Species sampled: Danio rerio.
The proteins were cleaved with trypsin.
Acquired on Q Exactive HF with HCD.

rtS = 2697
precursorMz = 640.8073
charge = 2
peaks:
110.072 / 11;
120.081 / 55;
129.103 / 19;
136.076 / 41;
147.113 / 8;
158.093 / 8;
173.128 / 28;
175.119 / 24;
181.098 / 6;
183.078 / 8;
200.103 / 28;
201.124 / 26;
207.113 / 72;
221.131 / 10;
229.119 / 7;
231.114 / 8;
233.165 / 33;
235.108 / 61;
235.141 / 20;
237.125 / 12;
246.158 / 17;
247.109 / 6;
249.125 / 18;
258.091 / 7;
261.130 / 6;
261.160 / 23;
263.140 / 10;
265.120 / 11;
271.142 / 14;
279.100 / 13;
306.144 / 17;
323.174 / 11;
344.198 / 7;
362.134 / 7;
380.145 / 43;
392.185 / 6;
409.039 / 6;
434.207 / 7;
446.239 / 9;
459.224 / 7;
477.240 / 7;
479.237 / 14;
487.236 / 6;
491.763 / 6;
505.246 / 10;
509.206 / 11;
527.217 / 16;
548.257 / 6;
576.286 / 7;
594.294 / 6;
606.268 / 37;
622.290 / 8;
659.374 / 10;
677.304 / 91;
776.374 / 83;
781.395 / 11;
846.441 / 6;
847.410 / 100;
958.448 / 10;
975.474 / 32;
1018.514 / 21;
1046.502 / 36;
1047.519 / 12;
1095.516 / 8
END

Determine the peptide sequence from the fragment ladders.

With a charge of 2+, the precursor at m/z 640.8073 amounts to 1279.600 Da as a neutral molecule.

Reading from the C-terminal end, the y series starts at water plus a proton (19.018):
y1 175.119: +156.101 = R
y2 246.158: +71.039 = A
y4 446.239: +200.081 = possibly A + E
y5 606.268: +160.029 = C(+57.02)
y6 677.304: +71.036 = A
y7 776.374: +99.070 = V
y8 847.410: +71.036 = A
y9 975.474: +128.064 = Q
y10 1046.502: +71.028 = A
Last y ion to MH+: 234.11 = possibly A + Y, or F + S, or H + P

The b ladder begins at 1.007 (a proton) and is read from the N-terminus:
b2 235.108: +234.101 = possibly A + Y, or F + S, or H + P
b3 306.144: +71.036 = A
b4 434.207: +128.063 = Q
b5 505.246: +71.039 = A

Reading, N- to C-terminus: [gap 234.101]AQAVAC(+57.02)[gap 200.081]AR (unresolved stretches are given as masses).

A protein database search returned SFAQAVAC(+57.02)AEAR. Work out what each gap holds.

234.101 = SF (calculated 234.100)
200.081 = AE (calculated 200.080)
The peptide's calculated mass is 1279.598 Da.

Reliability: high, 99%
Peaks accounted for:
120.081 imm. F
158.093 y1-NH3
175.119 y1
200.103 int. AQ
207.113 a2
235.108 b2
246.158 y2
271.142 int. AQA
306.144 b3
434.207 b4
446.239 y4
479.237 y9-H2O++
487.236 b5-H2O
505.246 b5
606.268 y5
677.304 y6
776.374 y7
847.410 y8
958.448 y9-NH3
975.474 y9
1046.502 y10